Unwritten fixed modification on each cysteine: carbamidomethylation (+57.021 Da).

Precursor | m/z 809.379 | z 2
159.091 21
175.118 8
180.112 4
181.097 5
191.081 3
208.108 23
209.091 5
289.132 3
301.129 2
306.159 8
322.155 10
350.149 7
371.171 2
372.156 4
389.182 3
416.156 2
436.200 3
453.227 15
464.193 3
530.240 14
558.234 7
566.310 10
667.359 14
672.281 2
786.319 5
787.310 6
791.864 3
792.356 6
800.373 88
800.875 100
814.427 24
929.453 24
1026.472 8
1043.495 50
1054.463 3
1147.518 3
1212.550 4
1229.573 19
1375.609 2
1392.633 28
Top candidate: QPYWNDFTLFMR
Assignment confidence: 0.99
Close rivals: none found
Formula: C77H104N18O19S
Monoisotopic mass: 1616.7446 Da
Cleavages seen: 10 of 11
Protein match: Fatty aldehyde dehydrogenase HFD1 (HFD1, Q04458)
Position in protein: 467-478
Protein's organism: Saccharomyces cerevisiae
Observed mass: 1616.743 Da
Order not fixed by the main ion series: Q1-P2
Peak assignments:
159.09,imm W
175.12,y1+
208.11,b2-H2O+
209.09,b2-NH3+
289.13,y2-NH3+
301.13,internal WN
306.16,y2+
322.16,internal YW-CO
350.15,internal YW
371.17,b3-H2O+
372.16,b3-NH3+
389.18,b3+
416.16,internal WND
436.20,y3-NH3+
453.23,y3+
464.19,internal YWN
558.23,b4-NH3+
566.31,y4+
667.36,y5+
672.28,b5-NH3+
786.32,b6-H2O+
787.31,b6-NH3+
800.37,prec-H2O++
800.88,prec-H2O++ isotope
814.43,y6+
929.45,y7+
1026.47,y8-NH3+
1043.50,y8+
1147.52,b9-H2O+
1212.55,y9-NH3+
1229.57,y9+
1375.61,y10-NH3+
1392.63,y10+

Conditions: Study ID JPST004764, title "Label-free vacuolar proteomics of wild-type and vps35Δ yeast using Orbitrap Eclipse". Biological source: Saccharomyces cerevisiae. Recorded for this sample: strain: BY4741; material: isolated vacuoles; genotype: vps35 deletion; time: stationary phase. Proteolytic enzyme: trypsin. For these measurements the instrument was Orbitrap Eclipse and fragmentation was done by HCD.